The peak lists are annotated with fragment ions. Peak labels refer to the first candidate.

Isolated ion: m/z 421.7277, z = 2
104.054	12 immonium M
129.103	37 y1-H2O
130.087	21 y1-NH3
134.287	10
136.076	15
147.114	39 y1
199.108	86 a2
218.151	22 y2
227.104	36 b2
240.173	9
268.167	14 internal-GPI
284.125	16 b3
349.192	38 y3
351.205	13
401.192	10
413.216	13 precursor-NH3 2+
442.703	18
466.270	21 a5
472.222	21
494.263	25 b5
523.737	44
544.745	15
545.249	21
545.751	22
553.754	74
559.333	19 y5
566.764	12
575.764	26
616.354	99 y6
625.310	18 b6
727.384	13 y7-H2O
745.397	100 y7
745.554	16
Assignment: PEGPIMAK
Assignment confidence: confident
Modifications: none
Precursor error: +4.8 ppm
Explained intensity: 66%
Protein match: NADH-quinone oxidoreductase subunit D (nuoD, A0A1M6KVT4)
Residues the ladder does not order: P4-I5

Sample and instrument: Taxonomy: Desulfofundulus sp. TPOSR. Sample details: strain: TPOSR (DSM 110707); genome: GCF_011393055.1; material: cells; treatment: lactate (20 mM) as electron donor; time: mid-exponential phase. Proteolysis was carried out with trypsin. Spectra from Orbitrap Exploris 480, fragmentation method HCD.